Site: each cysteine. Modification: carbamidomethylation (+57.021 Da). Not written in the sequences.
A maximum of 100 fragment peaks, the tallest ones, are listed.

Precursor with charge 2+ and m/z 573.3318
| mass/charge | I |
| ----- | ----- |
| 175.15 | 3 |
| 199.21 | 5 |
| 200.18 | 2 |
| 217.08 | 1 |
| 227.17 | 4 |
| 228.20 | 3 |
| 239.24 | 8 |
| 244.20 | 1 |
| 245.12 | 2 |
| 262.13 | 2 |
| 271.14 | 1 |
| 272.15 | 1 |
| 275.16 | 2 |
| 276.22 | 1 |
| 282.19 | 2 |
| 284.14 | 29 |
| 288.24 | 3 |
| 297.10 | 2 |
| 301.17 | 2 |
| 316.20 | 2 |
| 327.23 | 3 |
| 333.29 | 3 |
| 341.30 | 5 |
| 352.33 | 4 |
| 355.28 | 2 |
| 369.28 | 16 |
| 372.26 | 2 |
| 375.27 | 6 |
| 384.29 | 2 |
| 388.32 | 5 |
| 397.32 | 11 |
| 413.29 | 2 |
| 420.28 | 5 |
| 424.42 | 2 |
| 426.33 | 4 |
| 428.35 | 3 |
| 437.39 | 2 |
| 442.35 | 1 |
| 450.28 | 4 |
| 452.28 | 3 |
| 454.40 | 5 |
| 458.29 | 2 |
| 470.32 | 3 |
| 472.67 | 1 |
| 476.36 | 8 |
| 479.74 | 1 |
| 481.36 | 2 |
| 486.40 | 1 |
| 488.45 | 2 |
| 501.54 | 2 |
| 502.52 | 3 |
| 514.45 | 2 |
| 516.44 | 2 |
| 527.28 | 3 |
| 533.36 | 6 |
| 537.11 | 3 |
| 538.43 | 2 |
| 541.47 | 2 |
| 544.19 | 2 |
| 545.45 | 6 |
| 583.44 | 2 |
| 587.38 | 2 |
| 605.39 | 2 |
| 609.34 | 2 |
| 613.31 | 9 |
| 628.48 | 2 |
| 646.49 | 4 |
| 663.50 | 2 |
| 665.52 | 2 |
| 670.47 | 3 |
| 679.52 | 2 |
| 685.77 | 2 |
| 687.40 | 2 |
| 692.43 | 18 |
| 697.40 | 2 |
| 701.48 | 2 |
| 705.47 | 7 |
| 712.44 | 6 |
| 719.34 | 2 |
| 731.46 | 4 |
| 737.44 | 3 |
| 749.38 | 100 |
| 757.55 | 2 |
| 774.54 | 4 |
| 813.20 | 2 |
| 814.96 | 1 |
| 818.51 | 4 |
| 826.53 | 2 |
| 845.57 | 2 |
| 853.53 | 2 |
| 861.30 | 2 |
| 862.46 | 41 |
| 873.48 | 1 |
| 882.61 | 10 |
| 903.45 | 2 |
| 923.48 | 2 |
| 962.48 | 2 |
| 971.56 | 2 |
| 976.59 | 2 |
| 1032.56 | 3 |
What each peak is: 175.15 (y1 +R) | 288.24 (y2 +L) | 375.27 (y3 +S) | 476.36 (y4 +T) | 692.43 (y6 +ES) | 749.38 (y7 +G) | 862.46 (y8 +I) | 1032.56 (y10 +GI) | 284.14 (b3 +LGI) | 397.32 (b4 +I) | 454.40 (b5 +G) | 670.47 (b7 +ES) | 731.46 (y7-H2O) | 845.57 (y8-NH3) | 369.28 (a4) | 426.33 (a5)
Best candidate: LGIIGESTSLR
Confidence in the match: very high
Modifications: none; Molecular formula: C49H88N14O17; Intensity explained: 53%; Backbone bonds with an ion: 8 of 10; Precursor neutral mass: 1144.649 Da; Order not fixed by the main ion series: G2-I3, E6-S7

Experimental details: Taxon: Leishmania donovani. The sample: strain: HU3; material: promastigote cells; time: mid-logarithmic growth phase; medium: RPMI with 10% fetal bovine serum and hemin. Enzyme: trypsin. What were the spectra measured on? LTQ Orbitrap Velos. Low-resolution MS/MS; allow 0.5 m/z on fragment masses.